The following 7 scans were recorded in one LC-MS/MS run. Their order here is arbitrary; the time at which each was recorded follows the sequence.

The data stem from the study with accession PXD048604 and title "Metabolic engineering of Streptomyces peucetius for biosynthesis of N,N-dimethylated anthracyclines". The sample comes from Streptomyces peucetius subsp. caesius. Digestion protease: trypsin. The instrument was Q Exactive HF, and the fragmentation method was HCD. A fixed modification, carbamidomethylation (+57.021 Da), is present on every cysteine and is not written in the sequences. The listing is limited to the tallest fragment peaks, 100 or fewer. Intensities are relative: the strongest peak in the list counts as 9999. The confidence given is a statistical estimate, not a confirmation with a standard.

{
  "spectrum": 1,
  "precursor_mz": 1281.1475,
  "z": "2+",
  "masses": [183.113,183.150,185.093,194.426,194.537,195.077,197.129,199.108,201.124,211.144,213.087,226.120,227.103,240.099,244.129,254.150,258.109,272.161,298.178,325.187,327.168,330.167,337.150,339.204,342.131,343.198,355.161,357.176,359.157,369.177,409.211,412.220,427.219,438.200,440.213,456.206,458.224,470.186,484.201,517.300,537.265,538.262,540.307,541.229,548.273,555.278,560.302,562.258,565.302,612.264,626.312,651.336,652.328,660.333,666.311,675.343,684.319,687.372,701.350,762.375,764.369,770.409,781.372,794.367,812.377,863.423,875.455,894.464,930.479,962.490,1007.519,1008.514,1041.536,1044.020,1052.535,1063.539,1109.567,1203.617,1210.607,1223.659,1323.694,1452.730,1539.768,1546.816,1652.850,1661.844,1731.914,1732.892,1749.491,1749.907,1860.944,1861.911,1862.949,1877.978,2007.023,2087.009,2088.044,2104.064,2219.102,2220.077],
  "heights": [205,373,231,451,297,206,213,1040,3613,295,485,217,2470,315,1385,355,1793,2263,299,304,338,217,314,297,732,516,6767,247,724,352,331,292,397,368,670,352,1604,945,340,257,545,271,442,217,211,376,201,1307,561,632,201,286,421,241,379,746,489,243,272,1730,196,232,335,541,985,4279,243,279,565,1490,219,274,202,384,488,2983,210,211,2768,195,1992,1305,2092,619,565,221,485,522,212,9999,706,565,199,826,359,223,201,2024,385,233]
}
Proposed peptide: TVAADPEQPLSELFTVTSLRSDNA
P(correct): 99%
Assigned peaks:
| m/z | ion |
|---|---|
| 562.258 | y5 |
| 675.343 | y6 |
| 762.375 | y7 |
| 863.423 | y8 |
| 962.490 | y9 |
| 1063.539 | y10 |
| 1210.607 | y11 |
| 1323.694 | y12 |
| 1452.730 | y13 |
| 1539.768 | y14 |
| 1652.850 | y15 |
| 1749.907 | y16 |
| 875.455 | y16++ |
| 1877.978 | y17 |
| 2104.064 | y19 |
| 1052.535 | y19++ |
| 2219.102 | y20 |
| 201.124 | b2 |
| 272.161 | b3 |
| 343.198 | b4 |
| 458.224 | b5 |
| 555.278 | b6 |
| 684.319 | b7 |
| 812.377 | b8 |
| 1732.892 | y16-NH3 |
| 1860.944 | y17-NH3 |
| 930.479 | y17-H2O++ |
| 1044.020 | y19-NH3++ |
| 183.113 | b2-H2O |
| 254.150 | b3-H2O |
| 325.187 | b4-H2O |
| 440.213 | b5-H2O |
| 537.265 | b6-H2O |
| 666.311 | b7-H2O |
| 794.367 | b8-H2O |
| 183.150 | internal PL-CO |
| 185.093 | internal DP-CO |
| 199.108 | internal PE-CO |
| 211.144 | internal PL |
| 213.087 | internal DP |
| 226.120 | internal QP |
| 227.103 | internal PE |
| 240.099 | internal EQ-H2O |
| 258.109 | internal EQ |
| 298.178 | internal PLS |
| 330.167 | internal LSE |
| 337.150 | internal PEQ-H2O |
| 339.204 | internal QPL |
| 342.131 | internal DPE |
| 355.161 | internal PEQ |
| 357.176 | internal VAAD |
| 427.219 | internal PLSE |
| 470.186 | internal DPEQ |
| 540.307 | internal PLSEL |
| 565.302 | internal PEQPL |
| 652.328 | internal PEQPLS |
| 687.372 | internal PLSELF |
RT: 65.6 min

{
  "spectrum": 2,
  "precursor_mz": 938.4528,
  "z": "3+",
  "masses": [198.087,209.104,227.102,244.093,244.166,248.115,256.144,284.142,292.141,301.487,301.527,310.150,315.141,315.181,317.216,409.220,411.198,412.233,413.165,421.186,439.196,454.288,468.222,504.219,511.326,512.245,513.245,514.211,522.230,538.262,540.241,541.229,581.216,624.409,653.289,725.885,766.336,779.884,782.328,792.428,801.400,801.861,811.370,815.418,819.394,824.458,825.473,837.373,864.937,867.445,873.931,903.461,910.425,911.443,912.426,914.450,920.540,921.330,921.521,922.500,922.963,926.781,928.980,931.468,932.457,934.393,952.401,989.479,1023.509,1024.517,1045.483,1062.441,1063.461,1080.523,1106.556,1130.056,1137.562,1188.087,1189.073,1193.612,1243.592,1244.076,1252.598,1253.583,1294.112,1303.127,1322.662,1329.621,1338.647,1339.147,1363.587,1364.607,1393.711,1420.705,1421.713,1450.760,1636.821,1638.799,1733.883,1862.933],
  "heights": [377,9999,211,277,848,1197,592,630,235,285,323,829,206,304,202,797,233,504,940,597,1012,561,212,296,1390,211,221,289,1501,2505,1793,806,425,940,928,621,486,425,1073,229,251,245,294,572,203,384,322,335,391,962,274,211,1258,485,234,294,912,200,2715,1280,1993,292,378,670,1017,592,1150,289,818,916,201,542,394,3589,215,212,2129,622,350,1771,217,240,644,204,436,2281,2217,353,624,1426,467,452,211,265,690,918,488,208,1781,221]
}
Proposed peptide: HATETPEADQPWKELGLKEDEYAR
P(correct): 99%
Assigned peaks:
| m/z | ion |
|---|---|
| 409.220 | y3 |
| 538.262 | y4 |
| 653.289 | y5 |
| 782.328 | y6 |
| 910.425 | y7 |
| 1023.509 | y8 |
| 1080.523 | y9 |
| 1193.612 | y10 |
| 1322.662 | y11 |
| 1450.760 | y12 |
| 725.885 | y12++ |
| 1636.821 | y13 |
| 1733.883 | y14 |
| 867.445 | y14++ |
| 931.468 | y15++ |
| 1024.517 | y17++ |
| 1137.562 | y19++ |
| 1188.087 | y20++ |
| 1252.598 | y21++ |
| 1303.127 | y22++ |
| 1338.647 | y23++ |
| 209.104 | b2 |
| 310.150 | b3 |
| 439.196 | b4 |
| 540.241 | b5 |
| 766.336 | b7 |
| 837.373 | b8 |
| 952.401 | b9 |
| 1363.587 | b12 |
| 922.963 | y15-NH3++ |
| 1243.592 | y21-H2O++ |
| 1244.076 | y21-NH3++ |
| 1294.112 | y22-H2O++ |
| 1329.621 | y23-H2O++ |
| 292.141 | b3-H2O |
| 421.186 | b4-H2O |
| 522.230 | b5-H2O |
| 934.393 | b9-H2O |
| 1062.441 | b10-H2O |
| 801.861 | b14-H2O++ |
| 411.198 | a4 |
| 512.245 | a5 |
| 932.457 | prec-H2O+++ |
| 227.102 | internal PE |
| 244.093 | internal DQ |
| 315.181 | internal WK |
| 412.233 | internal PWK |
| 413.165 | internal PEAD |
| 541.229 | internal PEADQ |
| 1339.147 | y23++ 13C |
RT: 42.6 min

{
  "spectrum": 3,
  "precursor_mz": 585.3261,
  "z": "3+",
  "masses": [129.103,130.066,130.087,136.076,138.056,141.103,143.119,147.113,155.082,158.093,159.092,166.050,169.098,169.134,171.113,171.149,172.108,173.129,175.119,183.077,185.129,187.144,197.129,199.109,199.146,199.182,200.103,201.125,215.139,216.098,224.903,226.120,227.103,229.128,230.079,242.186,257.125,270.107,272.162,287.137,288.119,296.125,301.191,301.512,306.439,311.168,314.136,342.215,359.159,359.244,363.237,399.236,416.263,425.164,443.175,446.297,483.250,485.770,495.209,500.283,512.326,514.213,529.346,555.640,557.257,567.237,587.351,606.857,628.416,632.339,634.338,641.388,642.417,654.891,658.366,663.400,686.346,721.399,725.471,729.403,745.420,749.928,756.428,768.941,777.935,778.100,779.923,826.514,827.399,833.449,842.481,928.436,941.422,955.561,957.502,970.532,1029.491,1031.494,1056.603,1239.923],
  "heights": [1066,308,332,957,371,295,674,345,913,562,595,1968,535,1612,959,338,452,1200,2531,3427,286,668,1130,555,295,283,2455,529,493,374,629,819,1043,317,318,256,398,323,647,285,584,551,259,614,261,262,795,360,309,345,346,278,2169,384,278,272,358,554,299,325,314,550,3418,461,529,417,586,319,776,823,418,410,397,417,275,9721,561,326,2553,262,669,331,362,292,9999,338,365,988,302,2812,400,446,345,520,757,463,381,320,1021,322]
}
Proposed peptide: AQGGDIRTETPVLGLAR
P(correct): 99%
Assigned peaks:
| m/z | ion |
|---|---|
| 175.119 | y1 |
| 359.244 | y3 |
| 416.263 | y4 |
| 529.346 | y5 |
| 628.416 | y6 |
| 725.471 | y7 |
| 363.237 | y7++ |
| 826.514 | y8 |
| 955.561 | y9 |
| 1056.603 | y10 |
| 606.857 | y11++ |
| 663.400 | y12++ |
| 777.935 | y15++ |
| 200.103 | b2 |
| 257.125 | b3 |
| 1029.491 | b10 |
| 158.093 | y1-NH3 |
| 342.215 | y3-NH3 |
| 399.236 | y4-NH3 |
| 512.326 | y5-NH3 |
| 654.891 | y12-NH3++ |
| 833.449 | y16-NH3++ |
| 183.077 | b2-NH3 |
| 172.108 | a2 |
| 229.128 | a3 |
| 143.119 | internal LG-CO |
| 169.134 | internal PV-CO |
| 171.113 | internal LG |
| 185.129 | internal LA |
| 197.129 | internal PV |
| 199.109 | internal TP |
| 230.079 | internal GGD |
| 500.283 | internal IRTE |
RT: 41.1 min

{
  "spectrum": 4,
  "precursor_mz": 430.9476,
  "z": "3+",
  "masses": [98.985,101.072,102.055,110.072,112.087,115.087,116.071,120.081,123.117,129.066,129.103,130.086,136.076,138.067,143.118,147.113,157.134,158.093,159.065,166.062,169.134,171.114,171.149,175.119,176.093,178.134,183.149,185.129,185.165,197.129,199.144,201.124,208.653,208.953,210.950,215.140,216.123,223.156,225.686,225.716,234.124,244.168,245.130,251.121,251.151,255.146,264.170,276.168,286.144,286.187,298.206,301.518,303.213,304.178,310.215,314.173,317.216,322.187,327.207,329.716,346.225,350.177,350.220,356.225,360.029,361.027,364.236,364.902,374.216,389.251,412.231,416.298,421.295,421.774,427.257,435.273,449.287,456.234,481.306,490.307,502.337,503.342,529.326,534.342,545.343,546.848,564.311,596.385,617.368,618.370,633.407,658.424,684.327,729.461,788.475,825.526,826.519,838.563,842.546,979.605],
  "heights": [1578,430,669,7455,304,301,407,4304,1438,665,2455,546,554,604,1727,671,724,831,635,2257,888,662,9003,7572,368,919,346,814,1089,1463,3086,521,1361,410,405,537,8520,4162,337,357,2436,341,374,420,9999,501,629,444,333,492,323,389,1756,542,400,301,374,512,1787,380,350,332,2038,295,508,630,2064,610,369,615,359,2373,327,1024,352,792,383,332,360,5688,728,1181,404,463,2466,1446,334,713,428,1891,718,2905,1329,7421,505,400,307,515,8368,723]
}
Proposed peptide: VVLHLALELKR
P(correct): 99%
Assigned peaks:
| m/z | ion |
|---|---|
| 175.119 | y1 |
| 303.213 | y2 |
| 416.298 | y3 |
| 208.653 | y3++ |
| 545.343 | y4 |
| 658.424 | y5 |
| 329.716 | y5++ |
| 729.461 | y6 |
| 842.546 | y7 |
| 421.774 | y7++ |
| 979.605 | y8 |
| 490.307 | y8++ |
| 327.207 | y8+++ |
| 546.848 | y9++ |
| 364.902 | y9+++ |
| 596.385 | y10++ |
| 199.144 | b2 |
| 449.287 | b4 |
| 633.407 | b6 |
| 158.093 | y1-NH3 |
| 286.187 | y2-NH3 |
| 264.170 | y4-H2O++ |
| 825.526 | y7-NH3 |
| 481.306 | y8-H2O++ |
| 171.149 | a2 |
| 421.295 | a4 |
| 157.134 | internal LA-CO |
| 185.129 | internal LA |
| 223.156 | internal LH-CO |
| 251.151 | internal LH |
| 314.173 | internal ALE |
| 322.187 | internal HLA |
| 350.220 | internal VLH |
| 364.236 | internal LHL |
| 427.257 | internal LALE |
| 435.273 | internal LHLA |
| 102.055 | immonium E |
| 110.072 | immonium H |
| 112.087 | immonium R-NH3 |
RT: 44.0 min

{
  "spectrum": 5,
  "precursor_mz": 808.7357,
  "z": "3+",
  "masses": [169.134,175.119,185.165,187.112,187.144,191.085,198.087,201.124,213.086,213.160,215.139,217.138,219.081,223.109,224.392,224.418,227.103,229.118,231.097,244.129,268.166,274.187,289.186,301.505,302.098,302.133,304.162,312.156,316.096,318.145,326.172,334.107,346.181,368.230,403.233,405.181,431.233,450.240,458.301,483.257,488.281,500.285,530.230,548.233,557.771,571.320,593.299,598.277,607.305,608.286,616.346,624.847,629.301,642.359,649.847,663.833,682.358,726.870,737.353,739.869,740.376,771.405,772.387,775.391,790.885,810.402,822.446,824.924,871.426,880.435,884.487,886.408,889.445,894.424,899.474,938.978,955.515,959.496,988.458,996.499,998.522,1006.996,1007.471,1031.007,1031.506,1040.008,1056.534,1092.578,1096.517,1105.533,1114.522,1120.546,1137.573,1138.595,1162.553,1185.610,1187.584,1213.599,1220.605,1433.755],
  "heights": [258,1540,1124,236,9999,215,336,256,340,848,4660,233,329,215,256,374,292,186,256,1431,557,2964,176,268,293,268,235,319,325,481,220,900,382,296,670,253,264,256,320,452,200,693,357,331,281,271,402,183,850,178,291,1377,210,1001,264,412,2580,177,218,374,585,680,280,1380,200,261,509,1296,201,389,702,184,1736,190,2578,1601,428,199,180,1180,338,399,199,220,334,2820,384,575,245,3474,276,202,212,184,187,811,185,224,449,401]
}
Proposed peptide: TLMSDVEVADDRHAIEAAPEVR
P(correct): 99%
Assigned peaks:
| m/z | ion |
|---|---|
| 175.119 | y1 |
| 274.187 | y2 |
| 403.233 | y3 |
| 500.285 | y4 |
| 571.320 | y5 |
| 642.359 | y6 |
| 771.405 | y7 |
| 884.487 | y8 |
| 955.515 | y9 |
| 1092.578 | y10 |
| 624.847 | y11++ |
| 682.358 | y12++ |
| 739.869 | y13++ |
| 775.391 | y14++ |
| 824.924 | y15++ |
| 889.445 | y16++ |
| 938.978 | y17++ |
| 996.499 | y18++ |
| 1040.008 | y19++ |
| 1105.533 | y20++ |
| 737.353 | y20+++ |
| 215.139 | b2 |
| 346.181 | b3 |
| 548.233 | b5 |
| 483.257 | y4-NH3 |
| 880.435 | y16-H2O++ |
| 1031.007 | y19-H2O++ |
| 1031.506 | y19-NH3++ |
| 1096.517 | y20-H2O++ |
| 530.230 | b5-H2O |
| 629.301 | b6-H2O |
| 187.144 | a2 |
| 191.085 | internal MS-CO |
| 201.124 | internal VE-CO |
| 219.081 | internal MS |
| 227.103 | internal PE |
| 229.118 | internal VE |
| 302.098 | internal ADD |
| 302.133 | internal SDV |
| 316.096 | internal MSD-H2O |
| 326.172 | internal PEV |
| 334.107 | internal MSD |
| 740.376 | y13++ 13C |
RT: 42.8 min

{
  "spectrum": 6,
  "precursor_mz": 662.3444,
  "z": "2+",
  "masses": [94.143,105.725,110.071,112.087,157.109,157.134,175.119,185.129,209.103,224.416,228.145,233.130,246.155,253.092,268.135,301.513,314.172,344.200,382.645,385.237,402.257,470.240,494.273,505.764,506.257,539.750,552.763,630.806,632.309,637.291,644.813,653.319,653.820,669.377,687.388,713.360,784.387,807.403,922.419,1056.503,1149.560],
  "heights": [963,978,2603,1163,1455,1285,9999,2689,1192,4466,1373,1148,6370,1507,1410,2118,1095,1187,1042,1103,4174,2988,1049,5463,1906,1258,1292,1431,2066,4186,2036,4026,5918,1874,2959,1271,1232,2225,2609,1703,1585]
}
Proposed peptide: IAEAHDAVDARR
P(correct): 99%
Assigned peaks:
| m/z | ion |
|---|---|
| 175.119 | y1 |
| 402.257 | y3 |
| 687.388 | y6 |
| 344.200 | y6++ |
| 470.240 | y8++ |
| 505.764 | y9++ |
| 185.129 | b2 |
| 314.172 | b3 |
| 637.291 | b6 |
| 807.403 | b8 |
| 922.419 | b9 |
| 1149.560 | b11 |
| 157.109 | y1-H2O |
| 385.237 | y3-NH3 |
| 669.377 | y6-H2O |
| 157.134 | a2 |
| 653.820 | prec-NH3++ |
| 209.103 | internal AH |
| 228.145 | internal AR |
| 253.092 | internal HD |
| 110.071 | immonium H |
| 112.087 | immonium R-NH3 |
RT: 17.5 min

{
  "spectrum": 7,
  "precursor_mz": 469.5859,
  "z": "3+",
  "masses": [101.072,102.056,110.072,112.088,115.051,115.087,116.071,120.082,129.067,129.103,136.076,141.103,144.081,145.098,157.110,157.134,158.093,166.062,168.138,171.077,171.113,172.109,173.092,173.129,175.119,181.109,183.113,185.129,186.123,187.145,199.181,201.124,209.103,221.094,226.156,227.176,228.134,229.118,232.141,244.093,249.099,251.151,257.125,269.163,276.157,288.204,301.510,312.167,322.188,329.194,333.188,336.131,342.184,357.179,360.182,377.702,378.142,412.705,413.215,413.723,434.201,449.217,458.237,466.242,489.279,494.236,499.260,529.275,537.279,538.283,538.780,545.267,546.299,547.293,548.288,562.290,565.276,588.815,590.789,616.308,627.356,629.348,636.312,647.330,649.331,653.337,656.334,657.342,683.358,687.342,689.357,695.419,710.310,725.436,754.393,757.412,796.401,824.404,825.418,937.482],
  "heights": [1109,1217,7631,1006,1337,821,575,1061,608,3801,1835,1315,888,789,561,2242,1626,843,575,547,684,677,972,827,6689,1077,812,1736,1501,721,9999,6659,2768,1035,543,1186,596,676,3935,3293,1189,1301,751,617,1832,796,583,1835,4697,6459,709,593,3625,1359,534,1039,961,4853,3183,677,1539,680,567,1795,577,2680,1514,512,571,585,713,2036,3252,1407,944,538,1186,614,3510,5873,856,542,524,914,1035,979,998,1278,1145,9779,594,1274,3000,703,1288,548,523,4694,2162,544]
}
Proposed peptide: LLGGEIHAASEPGR
P(correct): 99%
Assigned peaks:
| m/z | ion |
|---|---|
| 175.119 | y1 |
| 232.141 | y2 |
| 329.194 | y3 |
| 458.237 | y4 |
| 545.267 | y5 |
| 616.308 | y6 |
| 687.342 | y7 |
| 824.404 | y8 |
| 412.705 | y8++ |
| 937.482 | y9 |
| 590.789 | y12++ |
| 647.330 | y13++ |
| 227.176 | b2 |
| 157.110 | y1-H2O |
| 158.093 | y1-NH3 |
| 312.167 | y3-NH3 |
| 199.181 | a2 |
| 115.051 | internal GG |
| 171.113 | internal LG |
| 181.109 | internal HA-CO |
| 209.103 | internal HA |
| 228.134 | internal LGG |
| 244.093 | internal GGE |
| 251.151 | internal IH |
| 322.188 | internal IHA |
| 357.179 | internal LGGE |
| 102.056 | immonium E |
| 110.072 | immonium H |
| 112.088 | immonium R-NH3 |
RT: 30.4 min